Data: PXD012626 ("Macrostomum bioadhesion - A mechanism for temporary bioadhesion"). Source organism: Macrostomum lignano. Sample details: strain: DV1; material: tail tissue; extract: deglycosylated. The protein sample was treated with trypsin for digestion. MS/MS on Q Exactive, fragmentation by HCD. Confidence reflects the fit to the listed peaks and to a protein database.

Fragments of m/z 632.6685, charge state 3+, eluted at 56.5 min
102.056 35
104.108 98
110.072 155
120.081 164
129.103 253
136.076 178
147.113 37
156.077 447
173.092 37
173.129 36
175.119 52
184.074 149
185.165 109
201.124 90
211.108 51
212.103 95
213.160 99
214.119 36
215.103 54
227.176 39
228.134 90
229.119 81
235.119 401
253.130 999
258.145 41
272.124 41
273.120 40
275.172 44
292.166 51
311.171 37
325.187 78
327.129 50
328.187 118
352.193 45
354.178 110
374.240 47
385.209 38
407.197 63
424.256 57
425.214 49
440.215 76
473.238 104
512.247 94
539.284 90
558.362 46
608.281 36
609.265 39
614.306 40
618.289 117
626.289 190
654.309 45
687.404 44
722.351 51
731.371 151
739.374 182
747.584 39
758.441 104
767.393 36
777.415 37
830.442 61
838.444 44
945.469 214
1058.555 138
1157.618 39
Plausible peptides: {"YKDPNIVDLVLNSATPH": "99%"}
Modifications: none
Calculated mass: 1894.9789 Da
Mass error: +2.5 ppm
Intensity explained: 76%
Bond coverage: 14 of 16
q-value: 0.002
Order not shown by the fragments: Y1-K2, P4-N5
Peaks accounted for: 110.072 (Imm-H), 136.076 (Imm-Y), 156.077 (y1), 173.092 (internal AT), 185.165 (internal IV-CO), 201.124 (internal DL-CO), 212.103 (internal PN), 213.160 (internal IV), 215.103 (internal VD), 228.134 (internal NI), 229.119 (internal DL), 235.119 (y2-H2O), 253.130 (y2), 273.120 (internal NSA), 292.166 (b2), 325.187 (internal PNI), 327.129 (internal DPN), 328.187 (internal IVD), 354.178 (y3), 407.197 (b3), 424.256 (internal PNIV), 425.214 (y4), 440.215 (internal DPNI), 473.238 (b8++), 512.247 (y5), 539.284 (internal PNIVD), 608.281 (y6-H2O), 609.265 (y6-NH3), 618.289 (b5), 626.289 (y6), 722.351 (y7-NH3), 731.371 (b6), 739.374 (y7), 830.442 (b7), 838.444 (y8), 945.469 (b8), 1058.555 (b9), 1157.618 (b10)